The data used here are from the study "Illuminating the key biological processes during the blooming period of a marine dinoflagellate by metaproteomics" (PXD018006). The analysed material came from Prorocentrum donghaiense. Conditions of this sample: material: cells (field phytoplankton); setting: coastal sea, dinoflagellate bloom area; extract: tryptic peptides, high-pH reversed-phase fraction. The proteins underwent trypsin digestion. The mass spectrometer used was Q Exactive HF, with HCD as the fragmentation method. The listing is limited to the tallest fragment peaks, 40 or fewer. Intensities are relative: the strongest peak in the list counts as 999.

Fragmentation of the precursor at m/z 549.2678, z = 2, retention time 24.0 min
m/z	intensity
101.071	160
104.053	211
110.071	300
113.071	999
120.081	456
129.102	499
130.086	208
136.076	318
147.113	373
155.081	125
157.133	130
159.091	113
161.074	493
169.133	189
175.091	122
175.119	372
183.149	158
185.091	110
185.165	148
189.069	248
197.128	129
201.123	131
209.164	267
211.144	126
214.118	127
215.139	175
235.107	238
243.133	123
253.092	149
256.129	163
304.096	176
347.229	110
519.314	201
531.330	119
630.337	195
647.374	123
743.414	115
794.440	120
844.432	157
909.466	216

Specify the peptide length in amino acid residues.
Length: 10 residues.

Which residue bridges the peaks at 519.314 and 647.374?
For a gap of 128.060, the match is glutamine (Q), with residue mass 128.059.

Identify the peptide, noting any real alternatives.
GMDFQATTVK
Est. probability: 99%

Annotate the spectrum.
101.07	imm. Q
104.05	imm. M
120.08	imm. F
129.10	y(1)-H2O
130.09	y(1)-NH3
147.11	y(1)
161.07	a(2)
189.07	b(2)
304.10	b(3)
347.23	y(3)
519.31	y(5)
647.37	y(6)
794.44	y(7)
909.47	y(8)

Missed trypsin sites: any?
Zero missed sites.

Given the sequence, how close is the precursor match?
Calculated m/z 549.2684 implies an error of -1.1 ppm.